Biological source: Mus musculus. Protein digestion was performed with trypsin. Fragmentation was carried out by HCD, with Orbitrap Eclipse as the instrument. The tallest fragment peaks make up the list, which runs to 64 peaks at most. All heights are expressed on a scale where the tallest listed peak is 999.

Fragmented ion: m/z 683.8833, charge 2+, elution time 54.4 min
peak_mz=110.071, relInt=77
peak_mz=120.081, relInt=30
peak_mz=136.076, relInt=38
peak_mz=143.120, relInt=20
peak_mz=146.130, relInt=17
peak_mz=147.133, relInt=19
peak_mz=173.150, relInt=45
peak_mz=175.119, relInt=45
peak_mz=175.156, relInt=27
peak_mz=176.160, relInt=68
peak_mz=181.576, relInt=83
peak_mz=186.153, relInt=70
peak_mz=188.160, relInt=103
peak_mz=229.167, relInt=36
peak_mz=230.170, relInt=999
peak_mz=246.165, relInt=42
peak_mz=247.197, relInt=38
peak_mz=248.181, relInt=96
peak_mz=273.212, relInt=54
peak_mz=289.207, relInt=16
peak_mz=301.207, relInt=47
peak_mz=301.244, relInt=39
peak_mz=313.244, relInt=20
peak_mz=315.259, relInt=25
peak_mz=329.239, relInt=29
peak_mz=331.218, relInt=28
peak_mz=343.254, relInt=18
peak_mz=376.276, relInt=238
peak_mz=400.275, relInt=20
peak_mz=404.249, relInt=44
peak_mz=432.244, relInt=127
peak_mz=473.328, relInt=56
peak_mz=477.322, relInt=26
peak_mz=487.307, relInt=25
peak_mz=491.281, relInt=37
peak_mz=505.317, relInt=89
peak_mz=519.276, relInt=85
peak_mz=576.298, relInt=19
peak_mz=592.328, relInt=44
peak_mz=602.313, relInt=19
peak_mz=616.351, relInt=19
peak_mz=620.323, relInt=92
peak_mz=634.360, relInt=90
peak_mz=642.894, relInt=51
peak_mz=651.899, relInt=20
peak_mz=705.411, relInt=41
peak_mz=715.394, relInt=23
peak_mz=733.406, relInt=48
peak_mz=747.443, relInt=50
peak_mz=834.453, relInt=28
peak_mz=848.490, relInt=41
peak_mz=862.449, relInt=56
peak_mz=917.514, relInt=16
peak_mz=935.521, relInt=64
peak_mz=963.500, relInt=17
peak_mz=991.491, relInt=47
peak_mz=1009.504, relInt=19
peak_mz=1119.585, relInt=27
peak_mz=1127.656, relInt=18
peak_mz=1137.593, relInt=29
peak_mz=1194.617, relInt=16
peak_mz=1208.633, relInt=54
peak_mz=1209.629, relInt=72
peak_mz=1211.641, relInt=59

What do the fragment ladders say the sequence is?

Charge 2+ and m/z 683.8833 put the neutral mass of the precursor at 1365.752 Da.

y series, C-terminal end first, starting from the mass of water plus a proton (19.018):
y1 376.276: +357.258 = K(+229.16)
y2 505.317: +129.041 = E
y3 634.360: +129.043 = E
y4 747.443: +113.083 = L/I
y5 848.490: +101.047 = T
y6 935.521: +87.031 = S
Spacing between the final y ion and MH+: 431.24 = a gap (could be A + M, or D + S, or T + T, after taking off the terminal +229.16, in either order)

b series | from N-terminus | start H+ (1.007):
b ion 432.244: +431.237 = a gap (could be A + M, or D + S, after taking off the terminal +229.16, in either order)
b ion 519.276: +87.032 = S
b ion 620.323: +101.047 = T
b ion 733.406: +113.083 = L/I
b ion 862.449: +129.043 = E
b ion 991.491: +129.042 = E
Mass difference, last b ion to MH+ minus H2O: 357.26 = K(+229.16)

Putting the steps together: (431.237 Da)STLEEK(+229.16). This is not a full sequence. I and L are not distinguished.

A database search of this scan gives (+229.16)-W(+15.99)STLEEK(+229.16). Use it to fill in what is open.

431.237 = (+229.16)-W(+15.99) (calculated 431.237)
The peptide's calculated mass is 1365.755 Da.

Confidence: 0.90
What each peak is:
* 230.17 = whole tag
* 376.28 = y1
* 404.25 = a1
* 432.24 = b1
* 487.31 = y2-H2O
* 491.28 = a2
* 505.32 = y2
* 519.28 = b2
* 592.33 = a3
* 602.31 = b3-H2O
* 616.35 = y3-H2O
* 620.32 = b3
* 634.36 = y3
* 705.41 = a4
* 715.39 = b4-H2O
* 733.41 = b4
* 747.44 = y4
* 834.45 = a5
* 848.49 = y5
* 862.45 = b5
* 917.51 = y6-H2O
* 935.52 = y6
* 963.50 = a6
* 991.49 = b6